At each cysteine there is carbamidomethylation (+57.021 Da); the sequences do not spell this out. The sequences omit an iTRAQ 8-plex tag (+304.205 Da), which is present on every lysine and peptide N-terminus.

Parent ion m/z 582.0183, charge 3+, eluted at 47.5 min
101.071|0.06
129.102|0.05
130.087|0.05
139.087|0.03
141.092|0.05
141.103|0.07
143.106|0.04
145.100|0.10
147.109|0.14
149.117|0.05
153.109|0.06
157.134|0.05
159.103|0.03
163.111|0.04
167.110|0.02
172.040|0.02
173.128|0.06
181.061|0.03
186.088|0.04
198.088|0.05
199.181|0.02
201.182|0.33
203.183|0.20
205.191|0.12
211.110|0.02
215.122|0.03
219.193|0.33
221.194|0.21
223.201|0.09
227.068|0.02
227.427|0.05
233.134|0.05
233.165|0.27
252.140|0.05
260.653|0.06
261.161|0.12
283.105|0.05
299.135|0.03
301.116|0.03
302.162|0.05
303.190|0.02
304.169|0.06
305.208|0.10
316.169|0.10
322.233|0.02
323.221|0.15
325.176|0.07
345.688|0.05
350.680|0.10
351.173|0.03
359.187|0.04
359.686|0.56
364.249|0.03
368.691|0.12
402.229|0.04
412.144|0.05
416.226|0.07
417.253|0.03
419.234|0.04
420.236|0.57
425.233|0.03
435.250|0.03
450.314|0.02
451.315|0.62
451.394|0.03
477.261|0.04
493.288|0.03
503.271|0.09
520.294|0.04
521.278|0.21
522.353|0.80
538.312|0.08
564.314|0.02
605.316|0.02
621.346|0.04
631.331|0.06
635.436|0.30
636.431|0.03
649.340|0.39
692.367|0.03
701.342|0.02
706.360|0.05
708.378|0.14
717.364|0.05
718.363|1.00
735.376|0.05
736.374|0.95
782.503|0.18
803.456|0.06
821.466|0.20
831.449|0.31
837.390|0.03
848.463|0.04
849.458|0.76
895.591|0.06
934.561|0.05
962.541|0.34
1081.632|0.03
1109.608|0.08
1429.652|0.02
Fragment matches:
- y1 +K, 451.32
- y2 +A, 522.35
- y3 +L, 635.44
- y4 +F, 782.50
- y5 +I, 895.59
- b1 +D, 420.24
- b3 +TQ, 649.34
- b4 +S, 736.37
- b5 +I, 849.46
- b6 +I, 962.54
- b7 +F, 1109.61
- b2-H2O, 503.27
- b3-H2O, 631.33
- b4-H2O, 718.36
- b5-H2O, 831.45
- a2, 493.29
- a3, 621.35
- a4, 708.38
- a5, 821.47
- imm. Q, 101.07
- tag ion, 305.21
Peptide call: DTQSIIFLAK
Reliability: 0.99
Next best: none close
Modified residues: only the fixed ones
Elemental formula: C66[13C]14H134N18[15N]2O22
Theoretical neutral mass: 1743.0392 Da
Error: -3.5 ppm
Intensity explained: 56%
Cleavages seen: 8 of 9
Residues whose order the peaks leave open: T2-Q3

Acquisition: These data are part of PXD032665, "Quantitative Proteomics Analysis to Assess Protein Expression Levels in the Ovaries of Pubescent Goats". The sample was sourced from Capra hircus. Conditions of this sample: strain: Anhui white goat; material: ovary; itraq mix: prepubertal and pubertal ovaries. Enzyme used for proteolysis: trypsin. The instrument used was Q Exactive HF.